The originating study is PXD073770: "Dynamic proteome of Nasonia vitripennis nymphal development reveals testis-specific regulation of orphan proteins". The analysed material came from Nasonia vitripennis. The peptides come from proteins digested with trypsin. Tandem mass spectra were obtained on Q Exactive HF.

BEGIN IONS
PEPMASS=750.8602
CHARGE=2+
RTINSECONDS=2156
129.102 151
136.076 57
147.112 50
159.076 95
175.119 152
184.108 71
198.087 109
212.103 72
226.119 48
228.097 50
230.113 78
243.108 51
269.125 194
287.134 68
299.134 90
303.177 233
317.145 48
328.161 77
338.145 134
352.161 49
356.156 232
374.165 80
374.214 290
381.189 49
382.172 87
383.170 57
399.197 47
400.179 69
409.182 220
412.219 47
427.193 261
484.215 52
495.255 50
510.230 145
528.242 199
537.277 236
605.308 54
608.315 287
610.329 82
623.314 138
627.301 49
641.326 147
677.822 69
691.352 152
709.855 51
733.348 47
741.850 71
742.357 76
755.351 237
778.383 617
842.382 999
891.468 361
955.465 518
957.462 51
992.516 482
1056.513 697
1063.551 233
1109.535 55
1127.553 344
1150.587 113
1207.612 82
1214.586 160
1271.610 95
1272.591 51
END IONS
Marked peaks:
ion	m/z
y(1) +R	175.12
y(3) +GA	303.18
y(4) +A	374.21
y(5) +Y	537.28
y(6) +A	608.32
y(7) +M[Oxidation]	755.35
y(8) +S	842.38
y(9) +L	955.47
y(10) +T	1056.51
y(11) +A	1127.55
y(12) +S	1214.59
y(13) +G	1271.61
b(3) +AGT	230.11
b(4) +G	287.13
b(5) +S	374.17
y(7)-CH4SO	691.35
y(8)-CH4SO	778.38
y(9)-CH4SO	891.47
y(10)-CH4SO	992.52
y(11)-CH4SO	1063.55
y(11)-H2O	1109.54
y(12)-CH4SO	1150.59
y(13)-CH4SO	1207.61
y(13)-H2O²⁺	627.30
y(14)-H2O²⁺	677.82
b(3)-H2O	212.10
b(4)-H2O	269.13
b(5)-H2O	356.16
b(6)-H2O	427.19
b(7)-H2O	528.24
b(8)-H2O	641.33
precursor-H2O²⁺	741.85
internal GT	159.08
internal TGSA	317.15
immonium Y	136.08
precursor-H2O²⁺ isotope	742.36
First choice: AGTGSATLSM[Oxidation]AYAGAR - firm, 99%
Chemical formula: C61H101N19O23S; Backbone bonds with an ion: 12 of 15; Protein's organism: Nasonia vitripennis; Residues whose order the peaks leave open: A1-T3, G14-A15